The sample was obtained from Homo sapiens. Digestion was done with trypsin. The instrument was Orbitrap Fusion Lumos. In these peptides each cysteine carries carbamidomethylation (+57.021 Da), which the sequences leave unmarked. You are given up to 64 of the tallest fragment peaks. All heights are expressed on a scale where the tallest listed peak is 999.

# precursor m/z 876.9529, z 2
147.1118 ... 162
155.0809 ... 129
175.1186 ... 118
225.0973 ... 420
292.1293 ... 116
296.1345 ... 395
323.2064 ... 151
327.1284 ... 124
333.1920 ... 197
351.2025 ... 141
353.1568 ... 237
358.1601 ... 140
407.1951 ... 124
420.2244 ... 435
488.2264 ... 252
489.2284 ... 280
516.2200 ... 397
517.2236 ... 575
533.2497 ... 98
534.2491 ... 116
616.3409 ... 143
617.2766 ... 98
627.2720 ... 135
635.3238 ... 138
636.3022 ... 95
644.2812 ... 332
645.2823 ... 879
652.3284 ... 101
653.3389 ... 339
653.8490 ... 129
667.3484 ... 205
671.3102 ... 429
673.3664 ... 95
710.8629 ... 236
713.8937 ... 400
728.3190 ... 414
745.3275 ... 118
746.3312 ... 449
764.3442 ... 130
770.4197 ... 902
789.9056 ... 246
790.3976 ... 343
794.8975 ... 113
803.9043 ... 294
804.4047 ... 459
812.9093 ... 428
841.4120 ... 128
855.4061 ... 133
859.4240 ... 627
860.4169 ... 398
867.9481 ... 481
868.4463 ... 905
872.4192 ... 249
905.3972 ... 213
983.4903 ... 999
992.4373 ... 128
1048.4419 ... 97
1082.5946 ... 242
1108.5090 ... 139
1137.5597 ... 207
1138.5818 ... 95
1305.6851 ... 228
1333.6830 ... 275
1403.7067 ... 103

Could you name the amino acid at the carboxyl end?
Lysine, symbol K.

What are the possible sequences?
GPGDSTRPSKPGPVSWK
Reliability: 99%

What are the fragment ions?
147.11 -> y1, 155.08 -> b2, 327.13 -> b4, 333.19 -> y2, 351.20 -> int(PGPV), 420.22 -> y3, 616.34 -> y5, 667.35 -> b14 2+, 671.31 -> b7, 673.37 -> y6, 710.86 -> b15 2+, 713.89 -> y13 2+, 770.42 -> y7, 794.90 -> b16-H2O 2+, 803.90 -> b16 2+, 804.40 -> b16 2+ 13C, 855.41 -> b9, 867.95 -> p-H2O 2+, 868.45 -> p-NH3 2+, 983.49 -> b10, 1082.59 -> y10, 1137.56 -> b12, 1305.69 -> a14, 1333.68 -> b14, 1403.71 -> b15-NH3